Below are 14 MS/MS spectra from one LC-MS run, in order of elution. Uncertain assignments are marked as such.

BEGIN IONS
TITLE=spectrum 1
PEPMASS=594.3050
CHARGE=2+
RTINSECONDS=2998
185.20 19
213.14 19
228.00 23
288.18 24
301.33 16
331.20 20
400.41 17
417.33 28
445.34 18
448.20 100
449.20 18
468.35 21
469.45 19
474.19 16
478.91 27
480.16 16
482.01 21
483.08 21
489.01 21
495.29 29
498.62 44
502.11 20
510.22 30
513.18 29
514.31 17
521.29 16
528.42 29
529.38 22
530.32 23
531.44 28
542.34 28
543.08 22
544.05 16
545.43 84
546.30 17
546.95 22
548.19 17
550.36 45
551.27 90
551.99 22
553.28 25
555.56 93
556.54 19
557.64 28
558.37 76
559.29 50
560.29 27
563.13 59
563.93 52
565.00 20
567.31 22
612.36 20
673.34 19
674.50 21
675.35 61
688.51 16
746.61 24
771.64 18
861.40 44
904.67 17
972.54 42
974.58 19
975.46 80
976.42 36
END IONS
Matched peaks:
448.20	y4
975.46	y9
675.35	y6
861.40	y8
976.42	y9 isotope
495.29	b5-H2O
513.18	b5
612.36	b6
185.20	a2
213.14	b2
449.20	y4 isotope
Hits:
1) VINDAVQSGER (0.90)
Mods: none | Neutral mass: 1186.595 Da

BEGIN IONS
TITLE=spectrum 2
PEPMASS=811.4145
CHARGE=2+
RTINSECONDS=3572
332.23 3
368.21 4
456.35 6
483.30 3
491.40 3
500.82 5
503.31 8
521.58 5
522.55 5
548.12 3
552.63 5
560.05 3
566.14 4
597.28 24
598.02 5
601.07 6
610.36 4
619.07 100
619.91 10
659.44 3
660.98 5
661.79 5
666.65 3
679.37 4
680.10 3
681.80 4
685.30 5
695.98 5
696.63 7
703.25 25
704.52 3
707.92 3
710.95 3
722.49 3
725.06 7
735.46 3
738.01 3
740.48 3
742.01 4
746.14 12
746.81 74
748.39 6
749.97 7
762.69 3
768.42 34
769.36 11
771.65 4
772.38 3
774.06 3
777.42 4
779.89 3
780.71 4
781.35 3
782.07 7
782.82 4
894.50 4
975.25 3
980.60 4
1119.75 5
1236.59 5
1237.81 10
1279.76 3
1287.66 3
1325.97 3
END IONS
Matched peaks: none
Hits: unassigned
Neutral mass: 1620.814 Da

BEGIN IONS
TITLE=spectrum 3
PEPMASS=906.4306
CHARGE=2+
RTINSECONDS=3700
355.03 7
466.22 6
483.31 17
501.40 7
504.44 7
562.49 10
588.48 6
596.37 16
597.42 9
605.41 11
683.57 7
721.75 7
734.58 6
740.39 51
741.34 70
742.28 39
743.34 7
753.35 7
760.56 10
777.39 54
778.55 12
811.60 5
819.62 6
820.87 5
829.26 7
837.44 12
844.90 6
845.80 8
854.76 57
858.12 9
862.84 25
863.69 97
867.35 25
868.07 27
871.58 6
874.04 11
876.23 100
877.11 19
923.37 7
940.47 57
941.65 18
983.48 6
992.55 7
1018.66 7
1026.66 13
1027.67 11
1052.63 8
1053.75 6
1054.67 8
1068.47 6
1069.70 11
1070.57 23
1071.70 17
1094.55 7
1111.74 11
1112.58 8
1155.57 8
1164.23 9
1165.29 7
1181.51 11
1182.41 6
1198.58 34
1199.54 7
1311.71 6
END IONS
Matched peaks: none
Hits: unknown
Neutral mass: 1810.847 Da

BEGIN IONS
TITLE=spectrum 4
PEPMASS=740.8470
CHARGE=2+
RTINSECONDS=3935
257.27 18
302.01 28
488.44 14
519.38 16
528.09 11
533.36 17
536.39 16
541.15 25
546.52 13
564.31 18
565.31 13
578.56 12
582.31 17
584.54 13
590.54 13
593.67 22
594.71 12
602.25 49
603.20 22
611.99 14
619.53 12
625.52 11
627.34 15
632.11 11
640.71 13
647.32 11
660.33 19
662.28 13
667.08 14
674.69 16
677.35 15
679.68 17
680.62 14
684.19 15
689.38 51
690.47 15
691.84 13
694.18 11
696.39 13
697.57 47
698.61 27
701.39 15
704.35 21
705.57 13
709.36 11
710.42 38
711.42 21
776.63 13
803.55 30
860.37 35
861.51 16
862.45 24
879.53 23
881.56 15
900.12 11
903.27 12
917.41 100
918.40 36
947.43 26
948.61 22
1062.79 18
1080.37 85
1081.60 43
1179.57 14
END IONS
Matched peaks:
917.41	y9
1080.37	y10
689.38	y6
602.25	y5
918.40	y9 isotope
860.37	y8
803.55	y7
302.01	b3
862.45	b9-NH3
879.53	b9
660.33	b7-H2O
564.31	b5
861.51	y8 isotope
690.47	y6 isotope
1179.57	y11
590.54	y11++
Hits:
1) GMLVYGGNSPTNDR (0.95)
Mods: none | Neutral mass: 1479.679 Da

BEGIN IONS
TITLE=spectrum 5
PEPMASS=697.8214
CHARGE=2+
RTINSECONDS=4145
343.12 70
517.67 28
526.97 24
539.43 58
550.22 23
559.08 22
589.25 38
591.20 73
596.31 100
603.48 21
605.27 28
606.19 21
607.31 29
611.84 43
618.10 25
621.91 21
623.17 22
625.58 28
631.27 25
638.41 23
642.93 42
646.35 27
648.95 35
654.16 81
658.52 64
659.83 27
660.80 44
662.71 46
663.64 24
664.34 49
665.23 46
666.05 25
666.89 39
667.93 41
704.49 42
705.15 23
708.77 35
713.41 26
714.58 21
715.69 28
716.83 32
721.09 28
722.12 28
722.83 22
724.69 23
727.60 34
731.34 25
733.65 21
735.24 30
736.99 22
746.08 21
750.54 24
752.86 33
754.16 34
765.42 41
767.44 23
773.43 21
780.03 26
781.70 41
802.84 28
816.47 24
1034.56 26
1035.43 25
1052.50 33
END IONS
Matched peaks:
596.31	y6
343.12	y3
539.43	y5
1052.50	b10
1034.56	b10-H2O
816.47	y8
Hits:
1) SFDDNGYGPVPAR (0.65)
Neutral mass: 1393.628 Da

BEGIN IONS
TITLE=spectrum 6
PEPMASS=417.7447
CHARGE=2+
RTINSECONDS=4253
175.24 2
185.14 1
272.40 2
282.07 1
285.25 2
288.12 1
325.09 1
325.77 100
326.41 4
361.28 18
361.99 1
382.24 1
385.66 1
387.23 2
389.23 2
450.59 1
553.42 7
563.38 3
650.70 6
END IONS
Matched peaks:
325.77	y6++
361.28	b4-H2O or y7++
553.42	y5
650.70	y6
563.38	b6
Hits:
1) (+42.01)-AAPPAIPR (0.90)
Mods: acetylation on the N-terminus | Neutral mass: 833.475 Da

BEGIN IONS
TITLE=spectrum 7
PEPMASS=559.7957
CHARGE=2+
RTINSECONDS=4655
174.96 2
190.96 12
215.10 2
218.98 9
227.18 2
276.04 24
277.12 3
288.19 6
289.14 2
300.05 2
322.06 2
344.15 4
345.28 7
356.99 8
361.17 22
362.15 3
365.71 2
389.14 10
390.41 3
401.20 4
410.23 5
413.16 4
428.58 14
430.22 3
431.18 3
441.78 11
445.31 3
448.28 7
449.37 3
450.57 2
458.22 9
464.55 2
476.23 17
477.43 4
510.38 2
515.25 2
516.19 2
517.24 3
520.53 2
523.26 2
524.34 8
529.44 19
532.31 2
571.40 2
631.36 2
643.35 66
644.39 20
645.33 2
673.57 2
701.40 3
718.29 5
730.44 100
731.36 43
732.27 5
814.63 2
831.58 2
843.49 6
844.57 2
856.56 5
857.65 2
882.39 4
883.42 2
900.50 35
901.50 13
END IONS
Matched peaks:
730.44	y6
643.35	y5
731.36	y6 isotope
900.50	y8
276.04	b3
361.17	a4
644.39	y5 isotope
476.23	b5
901.50	y8 isotope
190.96	a2
441.78	y8-H2O++
389.14	b4
218.98	b2
458.22	b5-H2O
524.34	y9++
448.28	a5
288.19	y2
843.49	y7
477.43	b5 isotope
882.39	y8-H2O
365.71	y6++
844.57	y7 isotope
Hits:
1) AFGLSPEELR (0.98)
Mods: none | Neutral mass: 1117.577 Da

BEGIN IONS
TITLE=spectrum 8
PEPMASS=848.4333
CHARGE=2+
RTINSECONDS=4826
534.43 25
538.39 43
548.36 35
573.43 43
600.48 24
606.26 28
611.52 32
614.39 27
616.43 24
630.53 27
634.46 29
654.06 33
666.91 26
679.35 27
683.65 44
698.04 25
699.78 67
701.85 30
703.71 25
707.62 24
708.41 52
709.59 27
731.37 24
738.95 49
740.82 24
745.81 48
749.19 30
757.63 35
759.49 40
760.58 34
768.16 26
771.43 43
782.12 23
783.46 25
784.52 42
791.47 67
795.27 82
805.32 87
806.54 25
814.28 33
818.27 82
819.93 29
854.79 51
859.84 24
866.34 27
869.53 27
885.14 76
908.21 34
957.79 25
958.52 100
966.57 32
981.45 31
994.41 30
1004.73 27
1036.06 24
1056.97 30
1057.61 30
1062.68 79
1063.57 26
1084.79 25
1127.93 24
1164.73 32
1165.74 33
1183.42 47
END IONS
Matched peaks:
818.27	y8
1062.68	y10
573.43	y5
634.46	b6
606.26	a6
630.53	y6
1063.57	y10 isotope
616.43	b6-H2O
731.37	y7 or b7-H2O
Hits:
1) SNFATLDESTGVIVSR (0.50)
Neutral mass: 1694.852 Da

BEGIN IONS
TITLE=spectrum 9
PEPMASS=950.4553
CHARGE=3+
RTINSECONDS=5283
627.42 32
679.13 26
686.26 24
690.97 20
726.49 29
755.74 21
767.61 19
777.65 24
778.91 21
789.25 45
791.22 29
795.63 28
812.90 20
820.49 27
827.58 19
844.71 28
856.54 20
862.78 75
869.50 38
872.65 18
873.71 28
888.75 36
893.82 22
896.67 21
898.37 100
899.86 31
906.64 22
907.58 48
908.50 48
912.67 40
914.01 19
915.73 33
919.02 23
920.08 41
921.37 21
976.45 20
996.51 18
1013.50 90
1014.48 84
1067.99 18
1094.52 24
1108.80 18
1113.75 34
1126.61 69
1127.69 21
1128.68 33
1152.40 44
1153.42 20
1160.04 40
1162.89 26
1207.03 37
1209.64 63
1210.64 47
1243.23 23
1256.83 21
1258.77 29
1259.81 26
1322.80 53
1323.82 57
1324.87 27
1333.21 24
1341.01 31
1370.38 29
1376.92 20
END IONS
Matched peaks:
898.37	y8
1013.50	y9
862.78	b15++
1126.61	y10
1209.64	b10
1322.80	b11
1210.64	b10 isotope
1152.40	y20++
627.42	y5
726.49	y6
1258.77	y22++
1162.89	b21++
919.02	b16++
1127.69	y10 isotope
976.45	b17++
Hits:
1) AVYVNYRDLDLGTNELDGDVTSYEK (0.90)
Mods: none | Neutral mass: 2848.344 Da

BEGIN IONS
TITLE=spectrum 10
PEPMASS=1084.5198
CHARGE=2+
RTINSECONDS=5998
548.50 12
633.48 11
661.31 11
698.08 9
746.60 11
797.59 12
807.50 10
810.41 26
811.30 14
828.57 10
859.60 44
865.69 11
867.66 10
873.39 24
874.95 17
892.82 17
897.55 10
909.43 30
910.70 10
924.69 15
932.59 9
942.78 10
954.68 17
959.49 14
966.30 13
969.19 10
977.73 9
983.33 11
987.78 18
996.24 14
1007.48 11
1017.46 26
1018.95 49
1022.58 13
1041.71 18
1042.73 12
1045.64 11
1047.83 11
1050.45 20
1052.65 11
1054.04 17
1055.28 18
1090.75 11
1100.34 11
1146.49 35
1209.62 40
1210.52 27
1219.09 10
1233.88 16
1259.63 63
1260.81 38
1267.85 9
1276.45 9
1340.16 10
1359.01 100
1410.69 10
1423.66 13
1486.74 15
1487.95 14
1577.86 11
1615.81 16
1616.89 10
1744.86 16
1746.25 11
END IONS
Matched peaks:
1259.63	b11
1018.95	b18++
1260.81	b11 isotope
1146.49	b10
909.43	y8
810.41	y7
1017.46	b9
1615.81	b14
1744.86	b15
1486.74	b13
811.30	y7 isotope
1022.58	y9
1616.89	b14 isotope
Hits:
1) ALTDPEKVYEIVQEEYGAN (0.95)
Mods: none | Neutral mass: 2167.025 Da

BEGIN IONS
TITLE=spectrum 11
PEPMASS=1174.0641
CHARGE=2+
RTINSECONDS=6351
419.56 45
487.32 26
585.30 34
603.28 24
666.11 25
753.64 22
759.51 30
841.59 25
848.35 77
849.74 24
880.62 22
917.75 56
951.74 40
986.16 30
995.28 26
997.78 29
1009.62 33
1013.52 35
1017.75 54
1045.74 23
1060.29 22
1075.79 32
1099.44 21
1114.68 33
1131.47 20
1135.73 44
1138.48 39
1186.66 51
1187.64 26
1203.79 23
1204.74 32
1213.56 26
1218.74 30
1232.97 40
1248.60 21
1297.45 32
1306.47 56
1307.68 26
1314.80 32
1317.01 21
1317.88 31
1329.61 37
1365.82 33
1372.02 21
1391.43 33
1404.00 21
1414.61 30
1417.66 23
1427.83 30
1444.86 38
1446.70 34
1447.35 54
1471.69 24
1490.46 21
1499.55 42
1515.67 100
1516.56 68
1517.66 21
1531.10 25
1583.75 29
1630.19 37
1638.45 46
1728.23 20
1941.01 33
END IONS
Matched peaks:
1515.67	y14
848.35	y8
1516.56	y14 isotope
1499.55	b14
1444.86	y13
487.32	b5-H2O
603.28	b6-NH3
1471.69	a14
1203.79	y11
Hits:
1) SGNMDDVIAQIQNLSTEDALGR (0.90)
Mods: none | Neutral mass: 2346.114 Da

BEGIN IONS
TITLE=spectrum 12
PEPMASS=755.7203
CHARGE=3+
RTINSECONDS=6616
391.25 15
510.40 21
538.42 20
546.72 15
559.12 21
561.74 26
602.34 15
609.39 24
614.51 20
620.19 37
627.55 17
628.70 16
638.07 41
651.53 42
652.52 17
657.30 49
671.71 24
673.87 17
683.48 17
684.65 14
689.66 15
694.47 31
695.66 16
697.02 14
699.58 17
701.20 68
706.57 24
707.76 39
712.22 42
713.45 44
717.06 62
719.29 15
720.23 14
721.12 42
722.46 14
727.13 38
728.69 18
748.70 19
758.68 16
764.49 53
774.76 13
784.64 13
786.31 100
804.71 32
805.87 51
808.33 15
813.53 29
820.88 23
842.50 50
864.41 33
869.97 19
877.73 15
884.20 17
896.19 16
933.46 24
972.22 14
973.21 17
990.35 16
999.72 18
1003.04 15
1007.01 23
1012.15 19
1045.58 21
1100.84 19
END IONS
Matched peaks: none
Hits: none found
Neutral mass: 2264.139 Da

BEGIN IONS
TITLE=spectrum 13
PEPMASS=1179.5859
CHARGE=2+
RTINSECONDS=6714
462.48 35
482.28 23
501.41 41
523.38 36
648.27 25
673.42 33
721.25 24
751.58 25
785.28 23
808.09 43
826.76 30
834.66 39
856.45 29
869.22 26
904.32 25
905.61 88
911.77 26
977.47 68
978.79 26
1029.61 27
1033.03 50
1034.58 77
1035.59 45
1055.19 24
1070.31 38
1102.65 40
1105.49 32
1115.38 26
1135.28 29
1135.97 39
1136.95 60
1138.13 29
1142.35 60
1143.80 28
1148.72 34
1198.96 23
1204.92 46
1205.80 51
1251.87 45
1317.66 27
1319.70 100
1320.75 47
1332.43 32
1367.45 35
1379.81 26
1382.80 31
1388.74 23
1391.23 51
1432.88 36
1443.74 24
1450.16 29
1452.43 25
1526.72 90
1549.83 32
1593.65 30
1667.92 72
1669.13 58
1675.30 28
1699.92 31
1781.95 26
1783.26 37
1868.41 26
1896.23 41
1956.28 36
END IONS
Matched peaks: none
Hits: unknown
Neutral mass: 2357.157 Da

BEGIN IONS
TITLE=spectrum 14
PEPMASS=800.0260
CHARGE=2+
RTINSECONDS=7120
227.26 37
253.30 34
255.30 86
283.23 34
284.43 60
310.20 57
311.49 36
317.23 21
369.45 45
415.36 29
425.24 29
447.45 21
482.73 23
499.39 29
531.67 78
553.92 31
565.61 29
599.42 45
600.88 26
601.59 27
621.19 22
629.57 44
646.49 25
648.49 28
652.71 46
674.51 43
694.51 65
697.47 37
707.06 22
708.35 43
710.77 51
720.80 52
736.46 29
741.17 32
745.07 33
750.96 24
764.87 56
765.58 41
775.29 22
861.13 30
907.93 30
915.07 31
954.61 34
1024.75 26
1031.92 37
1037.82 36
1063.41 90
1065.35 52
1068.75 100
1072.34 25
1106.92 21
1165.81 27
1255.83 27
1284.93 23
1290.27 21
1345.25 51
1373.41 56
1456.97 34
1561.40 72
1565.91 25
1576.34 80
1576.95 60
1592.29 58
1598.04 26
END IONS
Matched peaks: none
Hits: unassigned
Neutral mass: 1598.037 Da

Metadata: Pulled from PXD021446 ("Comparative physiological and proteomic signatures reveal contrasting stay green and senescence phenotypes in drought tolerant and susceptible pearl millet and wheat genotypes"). The study's record names Triticum aestivum and [Pennisetum] glaucum subsp. monodii. Comparative physiological and proteomic study of drought stress responses in drought-tolerant and susceptible genotypes of pearl millet (843-22B, ICTP8203) and wheat (White Fife, TRI 5630). Roots, leaves and seeds were collected from well-watered control and drought-stressed plants with four biological replicates per condition to define stay-green and senescence proteome signatures. Sample conditions: extract: total protein, SDS-PAGE pre-fractionated, in-gel tryptic digest. The sample was digested using trypsin. MS instrument: LTQ Orbitrap Elite | fragmentation: CID. Expect fragment mass errors of up to 0.5 m/z.